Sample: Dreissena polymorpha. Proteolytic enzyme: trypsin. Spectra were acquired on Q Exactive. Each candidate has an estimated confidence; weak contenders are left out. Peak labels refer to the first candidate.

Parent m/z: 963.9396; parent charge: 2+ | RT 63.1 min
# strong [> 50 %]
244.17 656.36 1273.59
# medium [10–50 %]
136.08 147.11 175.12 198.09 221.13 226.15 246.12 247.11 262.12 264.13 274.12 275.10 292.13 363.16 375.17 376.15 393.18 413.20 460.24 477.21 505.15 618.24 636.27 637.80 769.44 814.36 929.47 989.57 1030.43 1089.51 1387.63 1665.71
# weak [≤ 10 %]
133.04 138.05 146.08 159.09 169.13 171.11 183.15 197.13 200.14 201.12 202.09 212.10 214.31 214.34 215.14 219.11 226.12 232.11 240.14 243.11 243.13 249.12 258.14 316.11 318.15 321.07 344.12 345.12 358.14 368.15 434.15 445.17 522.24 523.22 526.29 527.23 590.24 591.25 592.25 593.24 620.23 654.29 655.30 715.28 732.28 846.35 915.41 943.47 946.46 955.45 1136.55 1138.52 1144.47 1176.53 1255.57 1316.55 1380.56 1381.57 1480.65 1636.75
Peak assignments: 147.11 (y(1) +K), 244.17 (y(2) +P), 460.24 (y(4) +TD), 656.36 (y(6) +PV), 769.44 (y(7) +L), 929.47 (y(8) +C[Carbamidomethyl]), 1089.51 (y(9) +C[Carbamidomethyl]), 1176.53 (y(10) +S), 1273.59 (y(11) +P), 1387.63 (y(12) +N), 292.13 (b(2) +QY), 393.18 (b(3) +T), 654.29 (b(5) +FN), 226.15 (y(2)-H2O), 1255.57 (y(11)-H2O), 274.12 (b(2)-H2O), 275.10 (b(2)-NH3), 375.17 (b(3)-H2O), 376.15 (b(3)-NH3), 522.24 (b(4)-H2O), 523.22 (b(4)-NH3), 636.27 (b(5)-H2O), 1665.71 (b(14)-H2O), 264.13 (a(2)), 169.13 (internal PV-CO), 197.13 (internal PV), 201.12 (internal VT), 212.10 (internal NP), 221.13 (internal TF-CO), 249.12 (internal TF), 262.12 (internal FN), 321.07 (internal C[Carbamidomethyl]C[Carbamidomethyl]), 345.12 (internal PSC[Carbamidomethyl]), 363.16 (internal TFN), 413.20 (internal PVTD), 434.15 (internal C[Carbamidomethyl]C[Carbamidomethyl]L), 505.15 (internal PSC[Carbamidomethyl]C[Carbamidomethyl]), 618.24 (internal PSC[Carbamidomethyl]C[Carbamidomethyl]L), 133.04 (imm. C(cam)), 136.08 (imm. Y)
What it could be:
  QYTFNPSC[Carbamidomethyl]C[Carbamidomethyl]LPVTDPK	almost certain, 99%
PTMs: carbamidomethylation on C8 and carbamidomethylation on C9
Molecular formula: C84H127N21O27S2
Theoretical neutral mass: 1925.8652 Da
Matched intensity: 67%
Backbone bonds with an ion: 12 of 15
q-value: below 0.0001
Source protein: RING-type E3 ubiquitin transferase (DPMN_004161, A0A9D4MPV5)
Residues: 392-407
Taxon: Dreissena polymorpha
Residues the ladder does not order: Q1-Y2, P11-V12, T13-D14